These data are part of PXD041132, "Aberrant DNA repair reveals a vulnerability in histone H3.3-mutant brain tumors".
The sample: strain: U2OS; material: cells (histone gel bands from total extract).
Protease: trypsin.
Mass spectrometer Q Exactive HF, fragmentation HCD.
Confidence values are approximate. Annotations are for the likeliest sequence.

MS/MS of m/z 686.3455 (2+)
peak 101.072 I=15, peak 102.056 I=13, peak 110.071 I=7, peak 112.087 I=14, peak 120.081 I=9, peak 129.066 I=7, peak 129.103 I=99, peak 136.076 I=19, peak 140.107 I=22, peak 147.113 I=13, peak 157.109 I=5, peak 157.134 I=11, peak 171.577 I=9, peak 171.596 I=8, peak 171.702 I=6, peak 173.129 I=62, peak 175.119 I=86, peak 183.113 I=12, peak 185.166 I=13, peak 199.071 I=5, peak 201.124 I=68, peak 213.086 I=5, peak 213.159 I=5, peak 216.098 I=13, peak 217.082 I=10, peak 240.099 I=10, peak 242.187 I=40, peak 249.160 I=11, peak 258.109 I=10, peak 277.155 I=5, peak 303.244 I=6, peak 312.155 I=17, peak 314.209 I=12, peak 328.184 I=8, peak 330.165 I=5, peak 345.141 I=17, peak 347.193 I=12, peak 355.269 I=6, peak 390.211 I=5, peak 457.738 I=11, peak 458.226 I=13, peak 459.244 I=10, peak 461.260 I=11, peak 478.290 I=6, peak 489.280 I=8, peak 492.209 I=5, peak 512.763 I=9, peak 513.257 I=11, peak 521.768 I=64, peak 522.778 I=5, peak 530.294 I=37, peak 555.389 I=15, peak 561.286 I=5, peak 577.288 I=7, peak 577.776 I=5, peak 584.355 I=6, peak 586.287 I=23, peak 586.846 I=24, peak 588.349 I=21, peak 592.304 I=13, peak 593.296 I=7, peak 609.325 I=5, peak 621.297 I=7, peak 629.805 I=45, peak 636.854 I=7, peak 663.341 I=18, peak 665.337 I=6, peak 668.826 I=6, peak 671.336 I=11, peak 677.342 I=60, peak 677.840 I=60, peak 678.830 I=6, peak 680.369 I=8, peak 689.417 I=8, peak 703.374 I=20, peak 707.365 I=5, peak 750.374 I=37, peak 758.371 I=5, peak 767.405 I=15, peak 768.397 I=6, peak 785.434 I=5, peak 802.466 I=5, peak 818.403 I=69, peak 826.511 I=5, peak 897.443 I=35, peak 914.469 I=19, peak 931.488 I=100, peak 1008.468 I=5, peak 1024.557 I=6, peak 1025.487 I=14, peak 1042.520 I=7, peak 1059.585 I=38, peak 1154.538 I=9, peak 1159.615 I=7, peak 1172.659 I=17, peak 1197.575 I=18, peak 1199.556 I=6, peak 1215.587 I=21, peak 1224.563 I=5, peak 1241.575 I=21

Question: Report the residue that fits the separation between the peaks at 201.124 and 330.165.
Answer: A difference of 129.041 is observed; it matches glutamate (E), residue mass 129.043.

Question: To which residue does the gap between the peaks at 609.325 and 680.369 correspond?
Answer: Observed 71.044, residue mass 71.037, matched to alanine (A).

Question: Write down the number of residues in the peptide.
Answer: Residues: 11.

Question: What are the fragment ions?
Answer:
y1+ 175.119
y3+ 478.290
y4+ 609.325
y5+ 680.369
y6+ 767.405
y7+ 914.469
y7++ 457.738
y8+ 1042.520
y8++ 521.768
y9++ 586.287
y10++ 629.805
b2+ 201.124
b3+ 330.165
b4+ 458.226
b10+ 1197.575
y1-H2O+ 157.109
y3-NH3+ 461.260
y4-NH3+ 592.304
y5-NH3+ 663.341
y6-NH3+ 750.374
y7-NH3+ 897.443
y8-H2O++ 512.763
y8-NH3++ 513.257
y9-NH3+ 1154.538
y9-H2O++ 577.288
y9-NH3++ 577.776
y10-NH3+ 1241.575
y10-NH3++ 621.297
b2-H2O+ 183.113
b3-H2O+ 312.155
a2+ 173.129
precursor-H2O++ 677.342
precursor-NH3++ 677.840
internal SE-H2O 199.071
internal SE 217.082
internal EQ-H2O 240.099
internal EQ 258.109
internal SEQ 345.141
internal SEQF 492.209
imm(Q) 101.072
imm(E) 102.056
imm(R-NH3) 112.087
imm(F) 120.081

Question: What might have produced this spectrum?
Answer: ISEQFSAMFRR - 99%

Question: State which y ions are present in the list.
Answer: y1, y3, y4, y5, y6, y7, y8, y9 and y10.

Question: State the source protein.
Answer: Tubulin beta-6 chain (TUBB6, Q9BUF5), residues 381 to 391.